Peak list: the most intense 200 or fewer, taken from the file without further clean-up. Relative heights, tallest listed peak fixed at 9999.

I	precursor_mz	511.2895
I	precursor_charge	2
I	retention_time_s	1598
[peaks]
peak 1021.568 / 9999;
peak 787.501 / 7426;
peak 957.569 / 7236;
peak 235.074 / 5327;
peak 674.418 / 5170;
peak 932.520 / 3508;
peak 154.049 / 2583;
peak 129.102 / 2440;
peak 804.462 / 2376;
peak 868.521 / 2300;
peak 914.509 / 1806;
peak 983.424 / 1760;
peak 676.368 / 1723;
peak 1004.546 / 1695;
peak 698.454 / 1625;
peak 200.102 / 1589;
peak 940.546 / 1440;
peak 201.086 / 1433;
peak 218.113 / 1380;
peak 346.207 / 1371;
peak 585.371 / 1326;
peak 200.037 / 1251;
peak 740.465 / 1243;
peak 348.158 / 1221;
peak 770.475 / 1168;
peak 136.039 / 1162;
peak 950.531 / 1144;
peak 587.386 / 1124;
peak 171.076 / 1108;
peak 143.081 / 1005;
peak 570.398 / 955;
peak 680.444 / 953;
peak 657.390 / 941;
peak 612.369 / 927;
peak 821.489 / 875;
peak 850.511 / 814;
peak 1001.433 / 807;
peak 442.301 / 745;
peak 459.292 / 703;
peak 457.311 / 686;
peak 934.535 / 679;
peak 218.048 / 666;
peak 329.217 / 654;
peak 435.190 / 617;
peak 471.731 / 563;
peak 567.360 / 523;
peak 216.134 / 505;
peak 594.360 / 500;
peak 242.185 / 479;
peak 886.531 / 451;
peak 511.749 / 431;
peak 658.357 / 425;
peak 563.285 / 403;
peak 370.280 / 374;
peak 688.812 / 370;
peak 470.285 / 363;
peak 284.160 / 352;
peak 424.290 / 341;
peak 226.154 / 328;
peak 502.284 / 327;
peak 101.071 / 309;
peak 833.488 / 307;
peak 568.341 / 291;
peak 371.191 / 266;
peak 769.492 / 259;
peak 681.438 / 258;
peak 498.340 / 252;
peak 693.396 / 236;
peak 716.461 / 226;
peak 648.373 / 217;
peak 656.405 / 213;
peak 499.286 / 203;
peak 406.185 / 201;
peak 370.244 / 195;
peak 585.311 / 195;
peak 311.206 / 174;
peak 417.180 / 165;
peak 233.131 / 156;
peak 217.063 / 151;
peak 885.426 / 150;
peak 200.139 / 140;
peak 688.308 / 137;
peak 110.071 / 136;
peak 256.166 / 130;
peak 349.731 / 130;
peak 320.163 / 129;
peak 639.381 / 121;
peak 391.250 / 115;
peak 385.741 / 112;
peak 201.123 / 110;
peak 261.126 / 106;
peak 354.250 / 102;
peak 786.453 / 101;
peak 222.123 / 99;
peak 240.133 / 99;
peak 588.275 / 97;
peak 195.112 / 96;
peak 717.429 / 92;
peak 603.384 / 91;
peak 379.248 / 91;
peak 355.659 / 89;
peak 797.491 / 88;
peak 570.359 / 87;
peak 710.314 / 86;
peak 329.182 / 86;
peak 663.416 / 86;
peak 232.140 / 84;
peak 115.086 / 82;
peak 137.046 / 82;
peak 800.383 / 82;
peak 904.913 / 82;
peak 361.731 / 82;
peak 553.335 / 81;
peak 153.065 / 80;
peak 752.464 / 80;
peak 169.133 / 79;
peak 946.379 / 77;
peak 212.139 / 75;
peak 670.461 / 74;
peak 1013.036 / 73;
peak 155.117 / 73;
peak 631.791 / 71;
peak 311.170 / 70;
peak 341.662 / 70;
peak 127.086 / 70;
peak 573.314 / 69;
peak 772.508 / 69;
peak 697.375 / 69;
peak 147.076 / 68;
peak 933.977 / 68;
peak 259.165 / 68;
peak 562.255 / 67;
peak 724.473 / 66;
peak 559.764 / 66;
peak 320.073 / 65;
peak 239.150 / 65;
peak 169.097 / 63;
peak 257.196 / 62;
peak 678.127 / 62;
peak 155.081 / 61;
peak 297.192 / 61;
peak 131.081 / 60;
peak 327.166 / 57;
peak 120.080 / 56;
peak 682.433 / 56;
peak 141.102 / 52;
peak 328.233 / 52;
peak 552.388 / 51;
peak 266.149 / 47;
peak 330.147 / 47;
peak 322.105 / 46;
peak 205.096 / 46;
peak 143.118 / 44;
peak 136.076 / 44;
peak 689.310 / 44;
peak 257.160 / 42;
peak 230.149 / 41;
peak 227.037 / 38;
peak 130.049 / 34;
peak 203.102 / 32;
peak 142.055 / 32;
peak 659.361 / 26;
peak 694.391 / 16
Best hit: SM[Oxidation]ISKLKQA
Estimated probability: 99%
Matched peaks:
y2 218.113
y3 346.207
y4 459.292
y4(2+) 230.149
y5 587.386
y6 674.418
y7 787.501
y8 934.535
b2 235.074
b3 348.158
b4 435.190
b5 563.285
b6 676.368
b7 804.462
b8 932.520
y2-18 200.102
y2-17 201.086
y3-17 329.182
y5-17 570.359
y6-18 656.405
y6-17 657.390
y7-18 769.492
y7-17 770.475
y7-17(2+) 385.741
b2-64 171.076
b2-18 217.063
b3-64 284.160
b3-18 330.147
b4-64 371.191
b4-18 417.180
b5-64 499.286
b6-64 612.369
b6-18 658.357
b7-64 740.465
b7-18 786.453
b8-64 868.521
b8-18 914.509
a3 320.163
a6 648.373
precursor-18(2+) 502.284
precursor 1021.568
IS internal 201.123
SK internal 216.134
M[Oxidation]I-28 internal 233.131
KL internal 242.185
KQ internal 257.160
M[Oxidation]I internal 261.126
ISK-18 internal 311.206
ISK internal 329.217
LKQ internal 370.244
KLK internal 370.280
ISKL internal 442.301
SKLK internal 457.311
KLKQ internal 498.340
imm Q 101.071
b6-18+i 659.361

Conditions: Sample details: organism: Homo sapiens infected with Mycobacterium bovis BCG; strain: THP-1; material: macrophage-like cells (PMA-differentiated); treatment: infection with BCG-GFP; extract: HLA class I-bound peptides (W6/32 immunoprecipitation); fraction: pooled even HPLC fractions. Undigested sample; no protease applied. Instrument of acquisition: Orbitrap Fusion Lumos.